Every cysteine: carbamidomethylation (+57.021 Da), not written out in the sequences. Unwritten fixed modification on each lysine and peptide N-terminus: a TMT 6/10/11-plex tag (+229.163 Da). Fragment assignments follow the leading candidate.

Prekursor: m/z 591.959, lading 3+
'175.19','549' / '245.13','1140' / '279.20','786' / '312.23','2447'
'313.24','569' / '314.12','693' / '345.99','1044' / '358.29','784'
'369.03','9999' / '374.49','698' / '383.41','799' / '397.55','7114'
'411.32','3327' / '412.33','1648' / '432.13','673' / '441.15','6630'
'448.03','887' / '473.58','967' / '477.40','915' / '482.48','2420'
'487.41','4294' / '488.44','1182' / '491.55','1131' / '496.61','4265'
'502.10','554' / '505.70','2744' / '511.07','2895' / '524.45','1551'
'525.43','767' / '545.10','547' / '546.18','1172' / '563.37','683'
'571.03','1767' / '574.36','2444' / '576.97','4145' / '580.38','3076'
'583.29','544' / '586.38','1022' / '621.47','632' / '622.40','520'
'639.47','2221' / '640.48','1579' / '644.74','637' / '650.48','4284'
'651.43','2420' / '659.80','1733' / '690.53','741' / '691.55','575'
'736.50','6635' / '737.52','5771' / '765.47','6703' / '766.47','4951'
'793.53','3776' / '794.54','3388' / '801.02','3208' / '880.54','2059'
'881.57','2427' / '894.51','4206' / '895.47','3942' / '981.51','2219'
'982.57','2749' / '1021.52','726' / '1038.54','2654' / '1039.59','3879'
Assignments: y1 = 175.19; y2 = 312.23; y3 = 411.32; y4 = 524.45; y5 = 639.47; y6 = 736.50; y6++ = 369.03; y7 = 793.53; y7++ = 397.55; y8 = 880.54; y8++ = 441.15; y9++ = 505.70; b1 = 358.29; b2 = 487.41; b3 = 650.48; b4 = 765.47; b5 = 894.51; b5++ = 448.03; b6 = 981.51; b6++ = 491.55; b7 = 1038.54; y5-H2O = 621.47; b6-H2O++ = 482.48; b7-NH3 = 1021.52; b7-H2O++ = 511.07; precursor-H2O+++ = 586.38; b2 isotope = 488.44; b3 isotope = 651.43
Call: QEYDESGPS[Formyl]IVHR - high, 90%
Share of listed intensity explained: 57%; Observed mass: 1772.855 Da; Residues whose order the peaks leave open: none

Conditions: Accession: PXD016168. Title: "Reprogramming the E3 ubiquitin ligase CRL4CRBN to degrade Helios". Sampled organism(s): Homo sapiens. Sample conditions: run type: fraction series; strain: Jurkat; material: cells; health: T-cell acute lymphoblastic leukemia cell line; time: 4 hours; tmt channels: vehicle (DMSO) x3, ALV1 1 µM, ALV2 1 µM; fraction: 14. The digesting enzyme was trypsin. The mass spectrometer used was Orbitrap Fusion Lumos, with CID as the fragmentation method. Low-resolution MS/MS; allow 0.5 m/z on fragment masses.